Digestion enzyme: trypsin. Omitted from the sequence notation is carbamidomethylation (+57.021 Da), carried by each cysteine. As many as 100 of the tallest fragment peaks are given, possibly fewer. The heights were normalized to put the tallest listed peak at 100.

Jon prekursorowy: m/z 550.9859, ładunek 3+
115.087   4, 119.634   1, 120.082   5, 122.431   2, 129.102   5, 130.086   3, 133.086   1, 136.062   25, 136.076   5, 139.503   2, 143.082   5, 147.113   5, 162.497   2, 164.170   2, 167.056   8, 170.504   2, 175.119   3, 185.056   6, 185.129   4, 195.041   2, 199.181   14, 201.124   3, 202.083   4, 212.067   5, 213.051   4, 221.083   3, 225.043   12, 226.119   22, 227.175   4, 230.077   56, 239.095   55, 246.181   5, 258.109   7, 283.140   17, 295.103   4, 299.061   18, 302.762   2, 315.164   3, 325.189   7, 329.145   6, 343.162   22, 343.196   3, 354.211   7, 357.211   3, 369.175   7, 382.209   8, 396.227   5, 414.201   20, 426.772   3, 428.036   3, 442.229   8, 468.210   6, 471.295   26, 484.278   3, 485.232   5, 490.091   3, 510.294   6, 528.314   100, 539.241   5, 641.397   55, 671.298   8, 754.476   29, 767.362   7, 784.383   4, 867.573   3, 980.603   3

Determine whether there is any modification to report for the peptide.
No reportable modification.

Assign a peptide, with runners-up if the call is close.
  DNLAAADIILLGPQVK, 99%

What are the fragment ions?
{"y5": 528.314, "b2": 230.077, "y6": 641.397, "y7": 754.476, "y4": 471.295, "b3": 343.162, "internal PQ": 226.119, "b4": 414.201, "internal GPQ": 283.140, "internal II-28": 199.181, "b7": 671.298, "internal GPQV": 382.209, "b8-17": 767.362, "internal AAD": 258.109, "internal PQV": 325.189, "internal AAAD": 329.145, "b5-17": 468.210, "b2-18": 212.067, "internal AA": 143.082, "b6-17": 539.241, "y1": 147.113, "y2": 246.181, "internal LGPQ": 396.227, "b5": 485.232, "y1-18": 129.102, "internal AA-28": 115.087, "b2-17": 213.051, "internal II": 227.175, "a2": 202.083, "b8": 784.383, "internal LA": 185.129, "y1-17": 130.086, "a3": 315.164, "y8": 867.573, "y3-17": 357.211}

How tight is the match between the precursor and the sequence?
Computed m/z 550.9857, giving +0.4 ppm error.

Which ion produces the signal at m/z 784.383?
m/z 784.383 is due to b8, that is, the first 8 residues (DNLAAADI), charge 1+.